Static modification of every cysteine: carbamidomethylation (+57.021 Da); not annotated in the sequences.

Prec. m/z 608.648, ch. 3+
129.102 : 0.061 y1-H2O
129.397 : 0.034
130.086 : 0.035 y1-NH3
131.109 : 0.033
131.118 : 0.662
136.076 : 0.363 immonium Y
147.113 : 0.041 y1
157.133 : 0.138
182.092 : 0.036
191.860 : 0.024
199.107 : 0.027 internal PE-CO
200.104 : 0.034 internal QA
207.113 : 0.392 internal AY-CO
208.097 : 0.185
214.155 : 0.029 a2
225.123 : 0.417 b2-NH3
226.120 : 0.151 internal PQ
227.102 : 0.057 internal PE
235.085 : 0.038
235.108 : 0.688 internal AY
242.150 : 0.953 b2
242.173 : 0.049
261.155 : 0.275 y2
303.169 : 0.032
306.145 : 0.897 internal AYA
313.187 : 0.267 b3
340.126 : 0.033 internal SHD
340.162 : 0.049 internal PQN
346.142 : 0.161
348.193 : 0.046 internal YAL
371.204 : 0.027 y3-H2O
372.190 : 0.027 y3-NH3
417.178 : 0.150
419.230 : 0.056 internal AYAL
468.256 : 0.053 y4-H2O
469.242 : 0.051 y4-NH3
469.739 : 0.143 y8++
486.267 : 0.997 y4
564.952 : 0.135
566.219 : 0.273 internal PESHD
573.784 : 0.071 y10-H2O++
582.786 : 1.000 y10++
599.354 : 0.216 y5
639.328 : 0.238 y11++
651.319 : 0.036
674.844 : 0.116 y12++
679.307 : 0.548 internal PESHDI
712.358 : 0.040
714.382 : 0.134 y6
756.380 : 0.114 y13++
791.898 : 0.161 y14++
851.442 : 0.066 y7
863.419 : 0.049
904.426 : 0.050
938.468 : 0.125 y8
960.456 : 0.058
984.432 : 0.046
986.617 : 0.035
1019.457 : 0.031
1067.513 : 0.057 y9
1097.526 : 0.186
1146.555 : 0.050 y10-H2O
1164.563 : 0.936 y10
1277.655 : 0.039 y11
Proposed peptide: LQAYALPESHDIPQNK - 0.99
Molecular formula: C81H126N22O26
Backbone bonds with an ion: 13 of 15
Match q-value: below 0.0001
From protein: Enterobactin synthase component B (entB, P0ADI5)

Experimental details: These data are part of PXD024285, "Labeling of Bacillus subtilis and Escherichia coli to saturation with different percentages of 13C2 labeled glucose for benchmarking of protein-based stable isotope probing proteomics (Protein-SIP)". Organisms in this study: Escherichia coli and Bacillus subtilis subsp. subtilis 6051-HGW. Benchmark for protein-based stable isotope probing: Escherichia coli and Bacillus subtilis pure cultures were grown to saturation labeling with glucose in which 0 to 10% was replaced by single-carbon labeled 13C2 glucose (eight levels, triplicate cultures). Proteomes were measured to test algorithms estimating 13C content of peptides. Recorded for this sample: strain: K12; material: cells; medium: M9 minimal medium with glucose; treatment: glucose-2-13C labeling; dose: 0% 13C2 glucose (natural abundance). The digesting enzyme was trypsin. Run on Q Exactive Plus, fragmented with HCD.